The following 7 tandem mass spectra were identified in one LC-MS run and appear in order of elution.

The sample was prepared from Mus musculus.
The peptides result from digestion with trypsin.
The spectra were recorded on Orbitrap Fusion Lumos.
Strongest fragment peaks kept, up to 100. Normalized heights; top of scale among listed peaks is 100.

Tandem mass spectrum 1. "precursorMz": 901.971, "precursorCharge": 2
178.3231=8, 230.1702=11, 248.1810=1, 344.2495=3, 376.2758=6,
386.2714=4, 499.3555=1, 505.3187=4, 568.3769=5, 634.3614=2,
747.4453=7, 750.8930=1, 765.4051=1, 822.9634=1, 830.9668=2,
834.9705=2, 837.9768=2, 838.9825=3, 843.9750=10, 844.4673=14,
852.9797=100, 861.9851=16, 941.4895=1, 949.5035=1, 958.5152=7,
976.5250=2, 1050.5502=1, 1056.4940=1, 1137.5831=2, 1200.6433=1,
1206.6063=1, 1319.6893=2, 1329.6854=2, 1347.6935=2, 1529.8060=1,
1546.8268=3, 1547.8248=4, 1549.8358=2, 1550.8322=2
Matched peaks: y1 at 376.2758, y2 at 505.3187, y3 at 634.3614, y4 at 747.4453, y6 at 949.5035, y7 at 1050.5502, y8 at 1137.5831, b1 at 386.2714, b2 at 499.3555, b7 at 1056.4940, y5-H2O at 844.4673, y9-H3PO4 at 1206.6063, y10-H3PO4 at 1319.6893, b3-H3PO4 at 568.3769, b7-H3PO4 at 958.5152, b9-H3PO4 at 1200.6433, b10-H3PO4 at 1329.6854, precursor-H3PO4++ at 852.9797, cleaved tag at 230.1702
What it could be:
- (+229.16)-RLS(+79.97)STSDIEEK(+229.16) - probable
Observed mass: 1801.927 Da

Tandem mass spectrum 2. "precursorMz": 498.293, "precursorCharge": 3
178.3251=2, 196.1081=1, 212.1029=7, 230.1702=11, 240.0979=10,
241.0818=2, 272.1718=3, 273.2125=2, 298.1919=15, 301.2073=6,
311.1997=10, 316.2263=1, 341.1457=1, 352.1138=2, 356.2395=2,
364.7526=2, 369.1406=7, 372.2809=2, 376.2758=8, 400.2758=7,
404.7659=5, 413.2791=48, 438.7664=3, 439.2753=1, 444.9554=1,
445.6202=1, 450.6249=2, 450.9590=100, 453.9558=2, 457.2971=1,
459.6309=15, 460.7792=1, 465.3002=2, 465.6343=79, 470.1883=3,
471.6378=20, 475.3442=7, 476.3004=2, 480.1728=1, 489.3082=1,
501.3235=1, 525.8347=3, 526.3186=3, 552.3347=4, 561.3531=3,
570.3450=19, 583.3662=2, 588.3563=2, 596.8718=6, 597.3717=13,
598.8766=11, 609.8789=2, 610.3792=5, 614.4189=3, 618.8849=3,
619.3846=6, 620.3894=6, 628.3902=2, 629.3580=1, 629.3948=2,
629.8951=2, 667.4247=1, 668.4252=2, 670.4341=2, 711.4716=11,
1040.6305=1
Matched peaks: y1 at 376.2758, y2 at 475.3442, y3++ at 316.2263, y4++ at 364.7526, y5++ at 413.2791, b1 at 301.2073, b2 at 400.2758, b3 at 501.3235, y3-NH3 at 614.4189, y4-NH3 at 711.4716, y4-NH3++ at 356.2395, y5-NH3++ at 404.7659, b4-H3PO4 at 570.3450, b7-H3PO4++ at 460.7792, a1 at 273.2125, a2 at 372.2809, precursor-H3PO4+++ at 465.6343, cleaved tag at 230.1702
What it could be:
- (+229.16)-AVTS(+79.97)PPRVK(+229.16) - secure
Observed mass: 1491.857 Da

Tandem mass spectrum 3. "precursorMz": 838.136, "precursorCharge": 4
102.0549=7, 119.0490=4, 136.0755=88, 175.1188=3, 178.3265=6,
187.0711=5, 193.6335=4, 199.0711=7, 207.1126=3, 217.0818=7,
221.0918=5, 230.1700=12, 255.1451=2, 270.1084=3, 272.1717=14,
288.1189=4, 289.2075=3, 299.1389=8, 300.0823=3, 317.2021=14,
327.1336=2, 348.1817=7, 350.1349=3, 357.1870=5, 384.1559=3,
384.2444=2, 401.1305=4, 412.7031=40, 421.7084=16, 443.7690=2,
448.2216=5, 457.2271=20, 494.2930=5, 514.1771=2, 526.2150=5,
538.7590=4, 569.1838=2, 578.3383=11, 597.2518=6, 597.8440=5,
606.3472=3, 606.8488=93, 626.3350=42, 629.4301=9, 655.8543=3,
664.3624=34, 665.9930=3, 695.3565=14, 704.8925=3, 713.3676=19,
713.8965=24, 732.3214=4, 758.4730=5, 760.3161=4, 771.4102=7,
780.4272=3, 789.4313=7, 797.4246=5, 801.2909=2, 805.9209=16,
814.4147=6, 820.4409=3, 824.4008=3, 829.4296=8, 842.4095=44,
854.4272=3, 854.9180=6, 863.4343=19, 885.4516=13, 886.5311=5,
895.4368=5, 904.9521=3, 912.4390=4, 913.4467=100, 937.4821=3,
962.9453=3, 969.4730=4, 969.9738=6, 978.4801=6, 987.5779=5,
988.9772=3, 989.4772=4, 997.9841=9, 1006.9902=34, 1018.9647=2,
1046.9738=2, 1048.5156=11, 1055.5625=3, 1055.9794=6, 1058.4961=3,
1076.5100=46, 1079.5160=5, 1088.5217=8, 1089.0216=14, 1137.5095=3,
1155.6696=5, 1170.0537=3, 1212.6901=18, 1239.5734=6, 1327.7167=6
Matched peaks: y1 at 175.1188, y2 at 272.1717, y3 at 629.4301, y4 at 758.4730, y5 at 886.5311, y5++ at 443.7690, y6 at 987.5779, y6++ at 494.2930, y8 at 1155.6696, y8++ at 578.3383, y9 at 1212.6901, y9++ at 606.8488, y10 at 1327.7167, y10++ at 664.3624, y11++ at 713.8965, y12++ at 771.4102, y15++ at 962.9453, y17++ at 1055.9794, y18++ at 1137.5095, b1 at 317.2021, b4 at 626.3350, b5 at 713.3676, b6 at 842.4095, b7 at 913.4467, b8 at 1076.5100, b9 at 1239.5734, y2-NH3 at 255.1451, y9-H2O++ at 597.8440, y10-NH3++ at 655.8543, y11-H2O++ at 704.8925, y13-H3PO4++ at 805.9209, y14-H3PO4++ at 863.4343, y16-H3PO4++ at 978.4801, y17-H3PO4++ at 1006.9902, y17-H2O++ at 1046.9738, y18-H3PO4++ at 1088.5217, y19-H3PO4++ at 1170.0537, b5-H2O at 695.3565, b6-H2O at 824.4008, b7-H2O at 895.4368, b8-H2O at 1058.4961, a1 at 289.2075, a6 at 814.4147, a7 at 885.4516, a8 at 1048.5156, internal GE at 187.0711, internal SE-H2O at 199.0711, internal SE at 217.0818, internal YG at 221.0918, internal DGP at 270.1084, internal SEA at 288.1189, internal YY-CO at 299.1389, internal YY at 327.1336, internal YGE at 350.1349, internal YYG at 384.1559, internal PPDSE at 526.2150, internal PPDSEA at 597.2518, immonium E at 102.0549, immonium Y at 136.0755, cleaved tag at 230.1700, y18-H3PO4++ 13C at 1089.0216
What it could be:
- (+229.16)-SPPDSEAYYGETDS(+79.97)DVDGPATQEK(+229.16)PR - secure
Observed mass: 3348.515 Da

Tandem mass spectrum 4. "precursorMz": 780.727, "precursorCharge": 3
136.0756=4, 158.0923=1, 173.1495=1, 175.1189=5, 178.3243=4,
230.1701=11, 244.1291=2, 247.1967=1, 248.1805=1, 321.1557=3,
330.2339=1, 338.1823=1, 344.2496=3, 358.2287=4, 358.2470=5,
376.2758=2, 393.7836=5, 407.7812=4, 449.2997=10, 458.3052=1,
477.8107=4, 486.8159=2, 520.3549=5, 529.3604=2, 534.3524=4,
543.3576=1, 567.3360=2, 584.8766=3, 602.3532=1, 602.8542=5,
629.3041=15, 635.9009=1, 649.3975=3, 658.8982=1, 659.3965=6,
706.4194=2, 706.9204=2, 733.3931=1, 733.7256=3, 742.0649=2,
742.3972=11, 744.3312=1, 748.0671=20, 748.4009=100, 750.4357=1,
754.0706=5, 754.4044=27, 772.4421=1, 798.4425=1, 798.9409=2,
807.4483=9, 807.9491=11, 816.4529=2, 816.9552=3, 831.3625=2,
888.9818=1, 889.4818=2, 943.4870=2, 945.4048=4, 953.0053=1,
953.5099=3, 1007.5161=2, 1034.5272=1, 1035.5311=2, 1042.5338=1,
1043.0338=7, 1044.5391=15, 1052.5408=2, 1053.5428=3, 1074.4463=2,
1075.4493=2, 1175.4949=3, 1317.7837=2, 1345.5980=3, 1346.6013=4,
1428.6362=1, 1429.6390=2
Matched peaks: y1 at 175.1189, y2 at 338.1823, y4 at 629.3041, y5 at 744.3312, y6 at 831.3625, y7 at 945.4048, y8 at 1074.4463, y9 at 1175.4949, y11 at 1345.5980, b1 at 358.2287, b2++ at 358.2470, b3++ at 407.7812, y1-NH3 at 158.0923, y2-NH3 at 321.1557, y12-H3PO4 at 1428.6362, b4-H3PO4++ at 449.2997, b5-H3PO4++ at 477.8107, b6-H3PO4++ at 534.3524, b7-H3PO4++ at 584.8766, b8-H3PO4++ at 649.3975, b9-H3PO4++ at 706.4194, b11-H3PO4++ at 807.4483, b12-H3PO4++ at 888.9818, b13-H3PO4++ at 953.0053, a1 at 330.2339, precursor-H3PO4+++ at 748.0671, immonium Y at 136.0756, cleaved tag at 230.1701, b9-H3PO4++ 13C at 706.9204, b11-H3PO4++ 13C at 807.9491, b12-H3PO4++ 13C at 889.4818, b13-H3PO4++ 13C at 953.5099, y8 13C at 1075.4493, y11 13C at 1346.6013, y12-H3PO4 13C at 1429.6390
What it could be:
- (+229.16)-QK(+229.16)VT(+79.97)GLTENSDYQYR - secure
Observed mass: 2339.159 Da

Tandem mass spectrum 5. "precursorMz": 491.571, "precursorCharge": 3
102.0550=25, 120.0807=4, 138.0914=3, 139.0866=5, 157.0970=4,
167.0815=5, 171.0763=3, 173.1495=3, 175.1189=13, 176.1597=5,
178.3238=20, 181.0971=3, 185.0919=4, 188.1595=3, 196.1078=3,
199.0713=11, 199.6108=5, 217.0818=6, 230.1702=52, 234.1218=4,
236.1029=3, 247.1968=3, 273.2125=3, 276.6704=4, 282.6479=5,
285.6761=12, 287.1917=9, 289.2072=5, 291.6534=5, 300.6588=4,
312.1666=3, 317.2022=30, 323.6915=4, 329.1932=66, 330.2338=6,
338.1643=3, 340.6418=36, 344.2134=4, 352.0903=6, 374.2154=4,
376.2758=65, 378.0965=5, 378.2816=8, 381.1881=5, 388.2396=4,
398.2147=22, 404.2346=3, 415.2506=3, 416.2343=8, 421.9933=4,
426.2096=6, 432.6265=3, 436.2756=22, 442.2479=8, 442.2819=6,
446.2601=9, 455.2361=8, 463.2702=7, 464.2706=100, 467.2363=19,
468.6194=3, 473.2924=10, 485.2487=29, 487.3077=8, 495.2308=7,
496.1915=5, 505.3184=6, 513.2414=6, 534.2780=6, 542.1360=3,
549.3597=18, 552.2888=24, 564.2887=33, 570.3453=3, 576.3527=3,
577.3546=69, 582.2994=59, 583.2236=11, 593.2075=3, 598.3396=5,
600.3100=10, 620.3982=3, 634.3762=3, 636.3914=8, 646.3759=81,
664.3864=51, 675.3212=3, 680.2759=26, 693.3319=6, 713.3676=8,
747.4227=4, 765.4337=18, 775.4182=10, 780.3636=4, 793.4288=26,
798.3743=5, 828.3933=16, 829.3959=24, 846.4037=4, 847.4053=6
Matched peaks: y1 at 175.1189, y3 at 329.1932, y4 at 496.1915, y5 at 583.2236, y6 at 680.2759, y6++ at 340.6418, b1 at 317.2022, b2 at 464.2706, b3 at 577.3546, b4 at 664.3864, b5 at 793.4288, y3-NH3 at 312.1666, y4-H3PO4 at 398.2147, y4-H3PO4++ at 199.6108, y5-H3PO4 at 485.2487, y6-H3PO4 at 582.2994, y6-H3PO4++ at 291.6534, y8-H3PO4 at 798.3743, b2-H2O at 446.2601, b4-H2O at 646.3759, b5-H2O at 775.4182, a1 at 289.2072, a2 at 436.2756, a3 at 549.3597, a4 at 636.3914, a5 at 765.4337, internal PS-CO at 157.0970, internal PS-H2O at 167.0815, internal PS at 185.0919, internal SE-H2O at 199.0713, internal SE at 217.0818, internal PSS(+79.97) at 352.0903, immonium E at 102.0550, immonium F at 120.0807, cleaved tag at 230.1702
What it could be:
- (+229.16)-SFLSEPSS(+79.97)PGR - secure
Observed mass: 1471.691 Da

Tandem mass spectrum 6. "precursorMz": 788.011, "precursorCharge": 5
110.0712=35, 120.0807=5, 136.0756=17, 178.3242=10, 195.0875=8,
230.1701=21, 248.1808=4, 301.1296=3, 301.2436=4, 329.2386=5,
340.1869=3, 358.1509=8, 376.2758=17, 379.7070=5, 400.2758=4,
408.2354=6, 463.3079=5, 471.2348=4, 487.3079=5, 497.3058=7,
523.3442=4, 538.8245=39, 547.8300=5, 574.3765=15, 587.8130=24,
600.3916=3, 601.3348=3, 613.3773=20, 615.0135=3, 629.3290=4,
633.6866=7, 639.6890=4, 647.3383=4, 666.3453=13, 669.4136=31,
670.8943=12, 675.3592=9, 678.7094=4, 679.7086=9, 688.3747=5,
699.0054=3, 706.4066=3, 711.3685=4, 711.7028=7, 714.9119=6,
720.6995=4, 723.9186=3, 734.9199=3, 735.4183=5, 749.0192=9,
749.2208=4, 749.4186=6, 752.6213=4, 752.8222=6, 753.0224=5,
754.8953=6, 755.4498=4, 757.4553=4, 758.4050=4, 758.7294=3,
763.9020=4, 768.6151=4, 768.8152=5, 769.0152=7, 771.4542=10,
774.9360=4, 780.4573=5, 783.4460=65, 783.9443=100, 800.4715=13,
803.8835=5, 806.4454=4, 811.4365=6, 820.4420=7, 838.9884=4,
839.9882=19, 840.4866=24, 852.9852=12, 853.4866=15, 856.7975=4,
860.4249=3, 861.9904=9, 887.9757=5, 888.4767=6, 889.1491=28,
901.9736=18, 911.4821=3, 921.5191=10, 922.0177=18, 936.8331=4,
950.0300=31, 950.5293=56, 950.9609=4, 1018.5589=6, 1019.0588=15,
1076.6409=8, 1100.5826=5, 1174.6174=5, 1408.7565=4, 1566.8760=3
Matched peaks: y1 at 376.2758, y3 at 574.3765, y5 at 800.4715, y9++ at 613.3773, y11++ at 734.9199, y12++ at 783.4460, y13++ at 839.9882, y14++ at 921.5191, y15++ at 950.0300, y15+++ at 633.6866, y16++ at 1018.5589, b1 at 329.2386, b2 at 400.2758, b3 at 487.3079, b4 at 600.3916, b15++ at 950.9609, b17+++ at 699.0054, y12-NH3++ at 774.9360, b5-H3PO4 at 669.4136, b8-H3PO4++ at 497.3058, b9-H3PO4 at 1174.6174, b9-H3PO4++ at 587.8130, b13-H3PO4++ at 763.9020, b13-H2O++ at 803.8835, b14-H3PO4++ at 820.4420, b14-H2O++ at 860.4249, b15-H3PO4++ at 901.9736, a1 at 301.2436, internal LPE at 340.1869, internal YHG at 358.1509, internal LYHG at 471.2348, internal PPASLY at 629.3290, immonium H at 110.0712, immonium Y at 136.0756, cleaved tag at 230.1701, y11++ 13C at 735.4183, y12++ 13C at 783.9443, y13++ 13C at 840.4866, y14++ 13C at 922.0177, y15++ 13C at 950.5293, y16++ 13C at 1019.0588
What it could be:
- (+229.16)-VASLS(+79.97)PART(+79.97)PPASLYHGYLPENGVLRPEPTK(+229.16) - probable
- (+229.16)-VASLS(+79.97)PARTPPAS(+79.97)LYHGYLPENGVLRPEPTK(+229.16) - outside chance
Observed mass: 3935.019 Da

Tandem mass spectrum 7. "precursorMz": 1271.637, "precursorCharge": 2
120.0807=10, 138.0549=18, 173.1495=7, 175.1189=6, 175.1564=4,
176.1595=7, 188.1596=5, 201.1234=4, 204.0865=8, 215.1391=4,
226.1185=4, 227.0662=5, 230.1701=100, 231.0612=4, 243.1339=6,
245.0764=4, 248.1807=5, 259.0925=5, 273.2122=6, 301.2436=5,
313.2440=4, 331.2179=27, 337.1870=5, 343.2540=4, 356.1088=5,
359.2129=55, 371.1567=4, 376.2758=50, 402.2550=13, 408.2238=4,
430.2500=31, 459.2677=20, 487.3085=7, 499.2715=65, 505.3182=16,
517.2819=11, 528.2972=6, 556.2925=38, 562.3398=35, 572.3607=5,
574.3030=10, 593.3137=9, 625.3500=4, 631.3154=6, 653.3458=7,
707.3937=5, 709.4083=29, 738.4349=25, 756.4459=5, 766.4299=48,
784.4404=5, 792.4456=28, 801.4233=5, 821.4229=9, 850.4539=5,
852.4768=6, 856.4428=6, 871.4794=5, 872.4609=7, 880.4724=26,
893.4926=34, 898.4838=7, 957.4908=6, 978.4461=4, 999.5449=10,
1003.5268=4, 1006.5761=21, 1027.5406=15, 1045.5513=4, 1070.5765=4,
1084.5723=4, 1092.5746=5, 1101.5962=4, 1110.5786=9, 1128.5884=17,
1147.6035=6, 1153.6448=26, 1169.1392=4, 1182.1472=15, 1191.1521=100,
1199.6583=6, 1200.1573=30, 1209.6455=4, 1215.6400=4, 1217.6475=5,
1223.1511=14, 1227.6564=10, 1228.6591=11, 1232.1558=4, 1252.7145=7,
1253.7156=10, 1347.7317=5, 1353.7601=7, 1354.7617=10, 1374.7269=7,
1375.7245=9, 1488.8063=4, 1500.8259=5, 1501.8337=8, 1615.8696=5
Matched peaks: y1 at 376.2758, y2 at 505.3182, y3 at 562.3398, y4 at 709.4083, y5 at 856.4428, y6 at 957.4908, y7 at 1070.5765, y8 at 1217.6475, b1 at 359.2129, b2 at 430.2500, b3 at 517.2819, b4 at 574.3030, b6 at 784.4404, b7 at 898.4838, b8 at 1045.5513, y2-H2O at 487.3085, y5-CH4SO at 792.4456, y6-CH4SO at 893.4926, y7-CH4SO at 1006.5761, y8-CH4SO at 1153.6448, y9-CH4SO at 1252.7145, b3-H2O at 499.2715, b4-H2O at 556.2925, b5-H2O at 653.3458, b6-H2O at 766.4299, b7-H2O at 880.4724, b8-H2O at 1027.5406, b9-H3PO4 at 1128.5884, b10-H3PO4 at 1227.6564, b11-H3PO4 at 1374.7269, a1 at 331.2179, a2 at 402.2550, a6 at 756.4459, internal LT at 215.1391, immonium F at 120.0807, cleaved tag at 230.1701, b10-H3PO4 13C at 1228.6591, y9-CH4SO 13C at 1253.7156, b11-H3PO4 13C at 1375.7245
What it could be:
- (+229.16)-EASGPINFT(+79.97)VFLTM(+15.99)FGEK(+229.16) - secure
Observed mass: 2541.259 Da